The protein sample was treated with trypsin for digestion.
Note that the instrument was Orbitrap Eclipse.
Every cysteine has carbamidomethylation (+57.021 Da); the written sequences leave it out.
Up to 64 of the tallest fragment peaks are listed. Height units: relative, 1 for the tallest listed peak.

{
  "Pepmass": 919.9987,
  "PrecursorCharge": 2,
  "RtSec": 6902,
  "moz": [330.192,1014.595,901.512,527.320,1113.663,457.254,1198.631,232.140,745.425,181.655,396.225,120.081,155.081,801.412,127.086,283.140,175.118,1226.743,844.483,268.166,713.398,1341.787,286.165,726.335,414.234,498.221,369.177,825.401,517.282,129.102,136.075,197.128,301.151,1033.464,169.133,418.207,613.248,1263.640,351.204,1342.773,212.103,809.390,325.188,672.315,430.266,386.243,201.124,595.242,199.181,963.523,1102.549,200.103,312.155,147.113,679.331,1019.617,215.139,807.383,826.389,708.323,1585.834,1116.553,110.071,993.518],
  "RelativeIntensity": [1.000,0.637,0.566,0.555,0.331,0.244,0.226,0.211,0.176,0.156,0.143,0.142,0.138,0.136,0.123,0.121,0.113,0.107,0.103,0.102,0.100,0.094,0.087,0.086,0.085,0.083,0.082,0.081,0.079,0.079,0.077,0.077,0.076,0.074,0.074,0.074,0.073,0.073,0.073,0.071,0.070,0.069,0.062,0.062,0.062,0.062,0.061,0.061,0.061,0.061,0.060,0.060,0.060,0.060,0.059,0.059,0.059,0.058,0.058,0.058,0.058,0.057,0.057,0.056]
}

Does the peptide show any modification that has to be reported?
None to report.

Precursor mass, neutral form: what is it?
It comes to 1837.983 Da, via (m/z − 1.00728) × 2.

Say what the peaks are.
175.118  y1
232.140  y2
418.207  y4
745.425  y7
844.483  y8
901.512  y9
1014.595  y10
1113.663  y11
1226.743  y12
1341.787  y13
1585.834  y15
155.081  b2
369.177  b4
498.221  b5
613.248  b6
726.335  b7
825.401  b8
595.242  b6-H2O
708.323  b7-H2O
807.383  b8-H2O
127.086  a2
312.155  int. PVD

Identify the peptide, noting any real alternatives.
1) GPVDEDLVLGVTLIADGR - 99%
Likely interfering peptide: AGATLINMEFVQFHPTGMVWPPSVK, 3+, precursor 919.80. Ions: y1 147.113, b3 200.103, b4 301.151, b5 414.234, y4 430.266, b6 527.320, y6 713.398, y11 1198.631